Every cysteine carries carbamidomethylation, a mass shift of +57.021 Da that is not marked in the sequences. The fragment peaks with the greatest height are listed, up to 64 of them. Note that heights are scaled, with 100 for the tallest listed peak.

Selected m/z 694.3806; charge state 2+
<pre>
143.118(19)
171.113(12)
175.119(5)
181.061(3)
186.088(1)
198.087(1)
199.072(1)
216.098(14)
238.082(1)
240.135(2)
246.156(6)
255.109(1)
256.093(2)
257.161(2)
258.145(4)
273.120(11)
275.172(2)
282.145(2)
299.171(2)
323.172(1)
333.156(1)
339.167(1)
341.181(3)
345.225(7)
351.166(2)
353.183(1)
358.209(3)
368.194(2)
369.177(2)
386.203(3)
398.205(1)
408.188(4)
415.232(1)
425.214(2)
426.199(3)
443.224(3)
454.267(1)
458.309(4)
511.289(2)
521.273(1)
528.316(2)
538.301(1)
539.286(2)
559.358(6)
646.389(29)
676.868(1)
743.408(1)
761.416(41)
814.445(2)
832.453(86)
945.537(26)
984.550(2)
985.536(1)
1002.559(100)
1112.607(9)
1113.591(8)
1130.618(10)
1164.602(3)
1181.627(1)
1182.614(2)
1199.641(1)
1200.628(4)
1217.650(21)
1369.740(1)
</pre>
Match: GISQGLADSTIVAR 99%
Molecular formula: C58H102N18O21
Calculated mass: 1386.7467 Da
Mass error: -0.0 ppm
Matched peaks:
mz,ion
143.118,a(2)
171.113,b(2)
175.119,y(1)
186.088,int QG
198.087,int SQ-H2O
216.098,int SQ
240.135,b(3)-H2O
246.156,y(2)
255.109,int SQG-H2O
258.145,b(3)
273.120,int SQG
299.171,int QGL
345.225,y(3)
358.209,a(4)
368.194,b(4)-H2O
369.177,b(4)-NH3
386.203,b(4)
415.232,a(5)
425.214,b(5)-H2O
426.199,b(5)-NH3
443.224,b(5)
458.309,y(4)
538.301,b(6)-H2O
539.286,b(6)-NH3
559.358,y(5)
646.389,y(6)
743.408,y(7)-H2O
761.416,y(7)
814.445,y(8)-H2O
832.453,y(8)
945.537,y(9)
984.550,y(10)-H2O
985.536,y(10)-NH3
1002.559,y(10)
1112.607,y(11)-H2O
1113.591,y(11)-NH3
1130.618,y(11)
1199.641,y(12)-H2O
1200.628,y(12)-NH3
1217.650,y(12)

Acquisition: Species listed for the study: Spodoptera frugiperda and Trichoplusia ni. Protein cleavage by trypsin. Fragment peaks have been charge-reduced to 1+ wherever their charge could be determined.